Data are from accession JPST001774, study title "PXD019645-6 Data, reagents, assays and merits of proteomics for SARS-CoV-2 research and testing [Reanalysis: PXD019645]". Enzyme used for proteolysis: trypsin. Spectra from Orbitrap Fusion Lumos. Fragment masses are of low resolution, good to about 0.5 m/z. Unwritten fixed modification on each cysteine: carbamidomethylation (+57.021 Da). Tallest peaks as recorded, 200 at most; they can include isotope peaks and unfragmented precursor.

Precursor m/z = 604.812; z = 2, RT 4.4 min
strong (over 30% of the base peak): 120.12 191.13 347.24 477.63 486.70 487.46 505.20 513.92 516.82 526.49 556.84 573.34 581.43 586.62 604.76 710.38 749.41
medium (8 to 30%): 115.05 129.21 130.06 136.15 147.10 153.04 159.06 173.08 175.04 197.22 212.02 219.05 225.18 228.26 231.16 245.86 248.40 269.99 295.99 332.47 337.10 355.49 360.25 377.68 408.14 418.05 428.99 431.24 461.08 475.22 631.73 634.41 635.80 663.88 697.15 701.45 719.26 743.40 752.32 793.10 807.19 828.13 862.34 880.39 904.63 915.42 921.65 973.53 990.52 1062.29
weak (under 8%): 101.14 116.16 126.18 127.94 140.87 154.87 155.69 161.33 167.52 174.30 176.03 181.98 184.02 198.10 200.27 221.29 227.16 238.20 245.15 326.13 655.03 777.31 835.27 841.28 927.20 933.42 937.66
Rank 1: FAQIDEKTEK
Confidence in the match: secure, 99%
Formula: C53H85N13O19 | Calculated monoisotopic mass: 1207.6085 Da | Stretches of unproven order: F1-A2, K7-T8
Annotation: y1+ at 147.10 | a2+ at 191.13 | b2+ at 219.05 | b3+ at 347.24 | y3-NH3+ at 360.25 | y4+ at 505.20 | y5+ at 634.41 | y6+ at 749.41 | y7+ at 862.34 | b8-H2O+ at 915.42 | b8+ at 933.42 | y8+ at 990.52